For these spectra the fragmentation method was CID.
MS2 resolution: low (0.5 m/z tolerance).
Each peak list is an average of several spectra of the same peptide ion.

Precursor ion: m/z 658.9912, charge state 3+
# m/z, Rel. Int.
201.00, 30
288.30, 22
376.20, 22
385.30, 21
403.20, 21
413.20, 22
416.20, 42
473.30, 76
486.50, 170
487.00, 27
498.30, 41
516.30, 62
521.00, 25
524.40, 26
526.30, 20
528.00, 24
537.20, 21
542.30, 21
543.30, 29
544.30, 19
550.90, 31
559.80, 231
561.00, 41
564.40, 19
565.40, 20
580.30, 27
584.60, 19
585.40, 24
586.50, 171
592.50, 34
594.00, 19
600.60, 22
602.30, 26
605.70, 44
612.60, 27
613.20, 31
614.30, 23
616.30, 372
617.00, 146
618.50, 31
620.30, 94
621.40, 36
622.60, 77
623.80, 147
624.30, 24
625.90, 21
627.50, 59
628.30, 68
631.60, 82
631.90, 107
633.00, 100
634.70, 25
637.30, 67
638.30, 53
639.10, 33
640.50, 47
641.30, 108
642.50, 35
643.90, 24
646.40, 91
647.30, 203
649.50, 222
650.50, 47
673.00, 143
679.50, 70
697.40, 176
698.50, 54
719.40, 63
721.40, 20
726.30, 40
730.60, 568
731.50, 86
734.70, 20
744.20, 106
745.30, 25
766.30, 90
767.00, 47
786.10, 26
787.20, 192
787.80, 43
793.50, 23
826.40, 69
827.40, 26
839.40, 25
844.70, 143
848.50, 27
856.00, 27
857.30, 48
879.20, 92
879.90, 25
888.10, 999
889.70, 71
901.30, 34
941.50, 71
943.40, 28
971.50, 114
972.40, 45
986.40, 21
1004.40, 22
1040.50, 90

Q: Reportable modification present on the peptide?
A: Yes, the following: oxidation on M9.

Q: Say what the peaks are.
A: 888.10 (y15++); 730.60 (y12++); 616.30 (y10++); 559.80 (y9++); 787.20 (y13++); 486.50 (y8++); 844.70 (y14++); 673.00 (y11++); 971.50 (y8+); 744.20 (b7+); 516.30 (b5+); 972.40 (y8+ M+1); 416.20 (y3+); 201.00 (b2+); 745.30 (b7+ M+1); 1004.40 (b9+); 403.20 (b4+)

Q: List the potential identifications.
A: AESDLDIIM(ox)PGYTHLQR
Estimated probability: 99%

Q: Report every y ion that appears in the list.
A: y3, y8, y9, y10, y11, y12, y13, y14 and y15.

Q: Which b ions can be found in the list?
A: b2, b4, b5, b7 and b9.

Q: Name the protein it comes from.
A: Probable argininosuccinate lyase (argx, P50514), residues 147 to 163.

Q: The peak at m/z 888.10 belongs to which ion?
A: You are looking at y15++ at m/z 888.10, which corresponds to the last 15 residues (SDLDIIMPGYTHLQR), charge 2+.